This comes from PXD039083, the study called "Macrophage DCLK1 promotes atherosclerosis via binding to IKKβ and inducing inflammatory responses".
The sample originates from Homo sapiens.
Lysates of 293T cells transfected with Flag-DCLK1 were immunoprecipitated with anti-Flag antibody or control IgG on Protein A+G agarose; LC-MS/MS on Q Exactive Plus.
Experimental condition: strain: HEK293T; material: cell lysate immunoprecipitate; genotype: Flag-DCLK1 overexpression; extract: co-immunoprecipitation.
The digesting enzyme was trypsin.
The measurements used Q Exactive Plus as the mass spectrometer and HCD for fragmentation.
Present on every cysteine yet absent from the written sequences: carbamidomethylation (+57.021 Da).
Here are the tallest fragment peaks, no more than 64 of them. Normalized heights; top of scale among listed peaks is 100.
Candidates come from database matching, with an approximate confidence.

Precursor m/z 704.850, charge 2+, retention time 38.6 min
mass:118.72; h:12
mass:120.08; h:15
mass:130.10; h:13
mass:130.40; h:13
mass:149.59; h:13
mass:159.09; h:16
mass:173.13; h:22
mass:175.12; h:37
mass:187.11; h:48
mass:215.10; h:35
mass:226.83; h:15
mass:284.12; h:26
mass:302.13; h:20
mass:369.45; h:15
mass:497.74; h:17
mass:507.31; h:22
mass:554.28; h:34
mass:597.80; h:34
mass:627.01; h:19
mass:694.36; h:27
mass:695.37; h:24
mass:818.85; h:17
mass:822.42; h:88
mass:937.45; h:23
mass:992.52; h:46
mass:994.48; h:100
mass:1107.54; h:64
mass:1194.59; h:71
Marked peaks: y1 +R (175.12); y4 +FGK (507.31); y6 +WE (822.42); y7 +D (937.45); y8 +G (994.48); y8²⁺ (497.74); y9 +L (1107.54); y9²⁺ (554.28); y10 +S (1194.59); y10²⁺ (597.80); b2 +DV (215.10); b3 +S (302.13); b3-H2O (284.12); a2 (187.11); imm F (120.08); imm W (159.09)
Sequences that fit:
1. DVSLGDWEFGKR, 0.99
Elemental formula: C63H93N17O20
Bonds covered: 7 of 11
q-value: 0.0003
Protein: 182 kDa tankyrase-1-binding protein (TNKS1BP1, Q9C0C2)
Location: 880-891
Residues whose order the peaks leave open: D1-V2, W7-E8, F9-K11